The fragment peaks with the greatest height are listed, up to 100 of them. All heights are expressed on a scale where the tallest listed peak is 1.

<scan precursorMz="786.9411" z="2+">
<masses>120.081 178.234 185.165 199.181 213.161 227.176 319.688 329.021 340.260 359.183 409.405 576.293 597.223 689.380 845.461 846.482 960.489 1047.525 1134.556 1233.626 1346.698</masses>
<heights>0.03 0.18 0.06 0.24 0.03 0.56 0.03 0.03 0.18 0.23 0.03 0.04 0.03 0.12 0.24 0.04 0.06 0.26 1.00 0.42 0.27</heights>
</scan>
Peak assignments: 576.29 is y4+, 689.38 is y5+ +L, 845.46 is y7+ +GV, 960.49 is y8+ +D, 1047.53 is y9+ +S, 1134.56 is y10+ +S, 1233.63 is y11+ +V, 1346.70 is y12+ +L, 227.18 is b2+ +IL, 340.26 is b3+ +L, 359.18 is y2-H2O+, 199.18 is a2+, 185.17 is internal-LV-CO, 213.16 is internal-LV
Putative peptide: ILLVSSDGVLAQW[Oxidation]R
Estimated confidence: 70%
Alternative assignments: another sequence or form, 30%
Precursor neutral mass: 1571.868 Da

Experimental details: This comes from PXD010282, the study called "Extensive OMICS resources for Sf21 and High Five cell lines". The study's record names Spodoptera frugiperda and Trichoplusia ni. The sample: strain: High Five; material: cells; extract: tryptic peptides, high pH reversed-phase prefractionated; method: MaxQuant Andromeda peak list, HCD FTMS. Enzymatic digestion was performed using trypsin. Fragment m/z values are singly charged equivalents where a charge could be assigned, and as recorded otherwise.